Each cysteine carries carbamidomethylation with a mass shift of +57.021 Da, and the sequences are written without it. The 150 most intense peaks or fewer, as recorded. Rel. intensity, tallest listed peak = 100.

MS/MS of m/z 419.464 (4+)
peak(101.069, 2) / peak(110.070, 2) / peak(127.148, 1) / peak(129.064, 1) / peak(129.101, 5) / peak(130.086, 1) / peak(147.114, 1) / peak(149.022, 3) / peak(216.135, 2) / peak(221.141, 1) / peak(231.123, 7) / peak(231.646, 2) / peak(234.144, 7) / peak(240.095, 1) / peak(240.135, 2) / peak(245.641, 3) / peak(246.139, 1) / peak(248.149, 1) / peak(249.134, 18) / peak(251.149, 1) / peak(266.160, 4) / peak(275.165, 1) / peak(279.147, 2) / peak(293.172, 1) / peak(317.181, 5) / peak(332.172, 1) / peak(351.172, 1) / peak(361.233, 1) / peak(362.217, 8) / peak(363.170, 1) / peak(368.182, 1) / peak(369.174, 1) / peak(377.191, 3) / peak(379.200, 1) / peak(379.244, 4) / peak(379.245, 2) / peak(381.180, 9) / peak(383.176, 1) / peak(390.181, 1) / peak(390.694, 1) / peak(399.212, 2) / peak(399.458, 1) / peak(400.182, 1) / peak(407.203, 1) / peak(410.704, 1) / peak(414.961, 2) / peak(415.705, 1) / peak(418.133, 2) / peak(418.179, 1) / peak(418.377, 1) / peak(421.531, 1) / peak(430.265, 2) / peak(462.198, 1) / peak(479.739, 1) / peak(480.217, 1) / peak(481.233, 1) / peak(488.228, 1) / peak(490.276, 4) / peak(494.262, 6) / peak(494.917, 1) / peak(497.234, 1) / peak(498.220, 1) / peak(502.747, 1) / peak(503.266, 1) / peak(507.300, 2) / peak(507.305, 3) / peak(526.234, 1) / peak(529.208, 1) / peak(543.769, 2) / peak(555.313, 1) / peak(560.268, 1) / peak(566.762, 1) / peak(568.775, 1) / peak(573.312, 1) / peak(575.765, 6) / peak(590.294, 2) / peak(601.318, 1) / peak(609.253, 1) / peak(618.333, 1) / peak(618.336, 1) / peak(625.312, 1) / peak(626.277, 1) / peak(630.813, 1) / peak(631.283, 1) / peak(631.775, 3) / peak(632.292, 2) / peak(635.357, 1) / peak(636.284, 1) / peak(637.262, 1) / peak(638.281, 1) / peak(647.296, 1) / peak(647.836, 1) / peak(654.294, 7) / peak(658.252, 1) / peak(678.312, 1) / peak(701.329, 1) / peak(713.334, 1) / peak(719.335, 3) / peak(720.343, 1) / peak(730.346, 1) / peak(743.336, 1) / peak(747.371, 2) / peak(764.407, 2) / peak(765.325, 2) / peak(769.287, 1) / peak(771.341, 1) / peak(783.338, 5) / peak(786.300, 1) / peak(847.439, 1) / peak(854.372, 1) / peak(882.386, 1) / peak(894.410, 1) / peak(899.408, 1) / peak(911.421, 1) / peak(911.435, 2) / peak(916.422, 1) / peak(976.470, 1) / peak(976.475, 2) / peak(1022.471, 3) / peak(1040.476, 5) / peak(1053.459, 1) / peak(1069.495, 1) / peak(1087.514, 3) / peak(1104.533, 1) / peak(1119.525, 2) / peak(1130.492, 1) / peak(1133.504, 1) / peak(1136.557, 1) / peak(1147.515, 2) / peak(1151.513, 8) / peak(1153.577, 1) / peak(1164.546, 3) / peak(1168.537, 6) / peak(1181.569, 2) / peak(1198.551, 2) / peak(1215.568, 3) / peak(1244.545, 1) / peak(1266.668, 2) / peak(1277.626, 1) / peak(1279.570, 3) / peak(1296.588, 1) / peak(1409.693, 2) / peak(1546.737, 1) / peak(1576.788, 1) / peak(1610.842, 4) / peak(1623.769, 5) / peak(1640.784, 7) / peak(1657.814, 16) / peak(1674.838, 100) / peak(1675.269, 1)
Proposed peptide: KHLQQEKECLM[+15.9949]SK
Confidence in the match: 99%
Next best: none
Chemical formula: C69H119N21O23S2
Monoisotopic mass: 1673.8229 Da
Bond coverage: 12 of 12
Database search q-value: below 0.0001
Measured neutral mass: 1673.827 Da
Residues the ladder does not order: none
Assigned peaks: 101.069 is immonium Q | 110.070 is immonium H | 129.101 is y1-H2O | 130.086 is y1-NH3 | 147.114 is y1 | 216.135 is y2-H2O | 234.144 is y2 | 245.641 is b4-NH3++ | 248.149 is b2-H2O | 249.134 is b2-NH3 | 266.160 is b2 | 317.181 is y3-CH4SO | 361.233 is b3-H2O | 362.217 is b3-NH3 | 363.170 is y3-H2O | 379.245 is b3 | 381.180 is y3 | 390.181 is y9+++ | 414.961 is parent-H2O++++ | 430.265 is y4-CH4SO | 481.233 is b11+++ | 490.276 is b4-NH3 | 494.262 is y4 | 507.305 is b4 | 575.765 is y9-H2O++ | 590.294 is y5-CH4SO | 618.333 is b5-NH3 | 635.357 is b5 | 636.284 is y5-H2O | 637.262 is y5-NH3 | 647.836 is b10++ | 654.294 is y5 | 719.335 is y6-CH4SO | 720.343 is y6-CH4SO isotope | 747.371 is b6-NH3 | 764.407 is b6 | 765.325 is y6-H2O | 783.338 is y6 | 847.439 is y7-CH4SO | 894.410 is y7-NH3 | 911.435 is y7 | 976.475 is y8-CH4SO | 1022.471 is y8-H2O | 1040.476 is y8 | 1104.533 is y9-CH4SO | 1151.513 is y9-NH3 | 1153.577 is a9 | 1164.546 is b9-NH3 | 1168.537 is y9 | 1181.569 is b9 | 1277.626 is b10-NH3 | 1279.570 is y10-NH3 | 1296.588 is y10 | 1409.693 is y11 | 1546.737 is y12 | 1674.838 is parent

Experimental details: organism=Sus scrofa domesticus. The study compares the proteome of fresh and frozen-thawed boar spermatozoa taken from the cauda epididymis and from the ejaculate of the same boars, which differ in how well they survive freezing. Four sperm sources (fresh and frozen-thawed, epididymal and ejaculated) were quantified by SWATH with three technical replicates each. Experimental condition: material: spermatozoa. Peptides were produced with trypsin as the protease. The instrument in this experiment was TripleTOF 5600.